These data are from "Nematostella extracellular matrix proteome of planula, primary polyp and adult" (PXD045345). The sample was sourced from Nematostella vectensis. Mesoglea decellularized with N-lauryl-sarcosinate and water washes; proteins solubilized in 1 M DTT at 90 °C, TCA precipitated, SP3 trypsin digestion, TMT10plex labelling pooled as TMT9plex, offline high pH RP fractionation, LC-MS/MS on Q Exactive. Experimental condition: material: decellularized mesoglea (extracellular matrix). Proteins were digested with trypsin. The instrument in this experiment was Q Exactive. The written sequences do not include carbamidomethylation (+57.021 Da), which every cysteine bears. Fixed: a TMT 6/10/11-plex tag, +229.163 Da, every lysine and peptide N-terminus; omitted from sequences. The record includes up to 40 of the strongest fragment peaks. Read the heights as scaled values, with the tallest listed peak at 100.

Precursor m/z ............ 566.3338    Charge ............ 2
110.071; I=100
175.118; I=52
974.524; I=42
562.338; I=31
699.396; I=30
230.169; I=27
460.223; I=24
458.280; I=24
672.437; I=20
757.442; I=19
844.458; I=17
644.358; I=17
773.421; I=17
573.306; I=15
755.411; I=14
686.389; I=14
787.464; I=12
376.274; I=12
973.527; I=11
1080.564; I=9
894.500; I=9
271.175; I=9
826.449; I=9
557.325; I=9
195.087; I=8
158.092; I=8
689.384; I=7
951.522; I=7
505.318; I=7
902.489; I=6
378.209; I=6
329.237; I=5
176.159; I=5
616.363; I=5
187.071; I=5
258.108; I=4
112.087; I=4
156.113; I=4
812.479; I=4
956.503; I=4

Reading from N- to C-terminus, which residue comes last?
Arginine, R.

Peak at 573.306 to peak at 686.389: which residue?
The gap equals 113.083 and corresponds to leucine or isoleucine (L/I), which has a residue mass of 113.084.

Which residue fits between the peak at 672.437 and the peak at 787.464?
Delta = 115.027; match: aspartate (D) (residue mass 115.027).

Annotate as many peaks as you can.
175.12 = y1; 672.44 = y6; 787.46 = y7; 460.22 = b2; 573.31 = b3; 686.39 = b4; 773.42 = b5; 844.46 = b6; 158.09 = y1-NH3; 271.18 = y2-NH3; 755.41 = b5-H2O; 826.45 = b6-H2O; 557.33 = parent-H2O 2+; 112.09 = imm R-NH3; 230.17 = intact tag

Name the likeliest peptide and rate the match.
{"DDLISALR": 0.90, "DDLLSAIR": 0.05}
Leucine and isoleucine cannot be told apart here.

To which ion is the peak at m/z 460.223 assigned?
Identity of m/z 460.223: b2 - the first 2 residues (DD), charge 1+.

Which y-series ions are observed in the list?
y1, y6 and y7.